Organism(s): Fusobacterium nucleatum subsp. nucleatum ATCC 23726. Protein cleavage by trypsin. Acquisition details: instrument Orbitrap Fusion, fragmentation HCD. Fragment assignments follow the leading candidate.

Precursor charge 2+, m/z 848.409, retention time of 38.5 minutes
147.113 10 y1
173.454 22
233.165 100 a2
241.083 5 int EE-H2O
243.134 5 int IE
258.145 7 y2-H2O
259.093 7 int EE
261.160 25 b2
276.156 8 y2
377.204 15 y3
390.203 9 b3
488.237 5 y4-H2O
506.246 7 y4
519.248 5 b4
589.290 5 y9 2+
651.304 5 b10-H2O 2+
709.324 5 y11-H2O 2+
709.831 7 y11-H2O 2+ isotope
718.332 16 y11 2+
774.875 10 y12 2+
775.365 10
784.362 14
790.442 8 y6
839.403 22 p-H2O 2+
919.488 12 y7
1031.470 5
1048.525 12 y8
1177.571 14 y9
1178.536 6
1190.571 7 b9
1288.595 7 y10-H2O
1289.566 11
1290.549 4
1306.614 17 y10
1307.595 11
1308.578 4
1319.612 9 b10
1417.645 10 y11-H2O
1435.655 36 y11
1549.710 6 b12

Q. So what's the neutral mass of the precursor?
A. Using (m/z − 1.00728) × 2, the mass is 1694.803 Da.

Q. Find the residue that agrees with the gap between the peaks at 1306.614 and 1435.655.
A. It works out to 129.041, which fits glutamate (E) (residue mass 129.043).

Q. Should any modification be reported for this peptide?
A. No, there is none to report.

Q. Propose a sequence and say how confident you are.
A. FIEEEEERKETEK
Reliability: firm